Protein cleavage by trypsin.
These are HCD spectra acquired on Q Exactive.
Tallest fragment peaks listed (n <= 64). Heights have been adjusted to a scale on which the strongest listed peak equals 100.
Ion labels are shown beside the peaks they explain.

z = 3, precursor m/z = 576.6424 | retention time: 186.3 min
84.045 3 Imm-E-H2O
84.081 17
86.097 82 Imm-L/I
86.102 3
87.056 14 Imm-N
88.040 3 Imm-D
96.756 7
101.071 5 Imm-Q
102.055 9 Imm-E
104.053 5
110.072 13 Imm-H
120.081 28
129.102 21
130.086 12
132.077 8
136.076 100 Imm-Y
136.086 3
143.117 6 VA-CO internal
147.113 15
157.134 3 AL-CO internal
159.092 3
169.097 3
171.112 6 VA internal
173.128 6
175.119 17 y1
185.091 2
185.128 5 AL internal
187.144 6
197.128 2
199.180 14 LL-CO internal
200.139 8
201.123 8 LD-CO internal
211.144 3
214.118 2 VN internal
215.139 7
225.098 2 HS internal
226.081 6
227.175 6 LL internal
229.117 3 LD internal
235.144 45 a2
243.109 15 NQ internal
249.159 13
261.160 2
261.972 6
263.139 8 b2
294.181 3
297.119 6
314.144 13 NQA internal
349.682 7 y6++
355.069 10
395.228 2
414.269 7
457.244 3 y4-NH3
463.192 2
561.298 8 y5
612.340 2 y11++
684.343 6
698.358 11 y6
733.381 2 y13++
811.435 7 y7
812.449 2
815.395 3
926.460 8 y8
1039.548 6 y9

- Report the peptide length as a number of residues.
  Residues: 15.

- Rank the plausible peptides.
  {"YVNQALLDLHSVAER": "very strong"}

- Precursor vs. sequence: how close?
  The theoretical m/z is 576.6407, which gives an error of +3.0 ppm.

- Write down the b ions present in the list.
  b2.

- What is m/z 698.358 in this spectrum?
  The m/z 698.358 peak is y6, meaning the last 6 residues (HSVAER), charge 1+.